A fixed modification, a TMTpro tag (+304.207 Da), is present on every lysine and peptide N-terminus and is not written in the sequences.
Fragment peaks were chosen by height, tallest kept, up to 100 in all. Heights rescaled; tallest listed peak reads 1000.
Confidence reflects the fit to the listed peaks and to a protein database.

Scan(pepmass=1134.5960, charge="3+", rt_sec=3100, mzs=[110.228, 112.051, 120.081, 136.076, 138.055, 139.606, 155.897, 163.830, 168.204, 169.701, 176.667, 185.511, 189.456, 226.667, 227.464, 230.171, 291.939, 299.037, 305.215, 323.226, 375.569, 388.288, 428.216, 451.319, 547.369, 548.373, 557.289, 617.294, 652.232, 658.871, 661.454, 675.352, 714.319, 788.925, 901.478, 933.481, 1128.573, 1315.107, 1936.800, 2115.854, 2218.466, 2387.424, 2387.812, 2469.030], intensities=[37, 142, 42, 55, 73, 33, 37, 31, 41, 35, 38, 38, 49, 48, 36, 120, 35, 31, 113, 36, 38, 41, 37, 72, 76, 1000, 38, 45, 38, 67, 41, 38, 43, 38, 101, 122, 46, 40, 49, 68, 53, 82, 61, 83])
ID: SFSKEELM(ox)SSDLEETAGSTSIPK, probability 90%
Mods: oxidation on M8; Elemental formula: C128[13C]21H244N28[15N]6O52S; Precursor error: -2.3 ppm; Share of listed intensity explained: 44%; Cleavages seen: 6 of 22; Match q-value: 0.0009; Source protein: Nucleolar protein 56 (NOP56, O00567); Position in protein: 511-533; Neutral mass: 3400.766 Da; Residues whose order the peaks leave open: S1-E6, L7-M8, S9-D11, L12-S20
What each peak is: 548.373 y2; 933.481 b11++; 305.215 cleaved tag; 451.319 y1; 658.871 b6++; 120.081 immonium F; 661.454 y3; 788.925 b8++

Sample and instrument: Sampled organism(s): Homo sapiens. Experimental condition: strain: LNCaP; material: nuclear lysate. The enzyme used for digestion was trypsin. Run on Orbitrap Exploris 480, fragmented with HCD.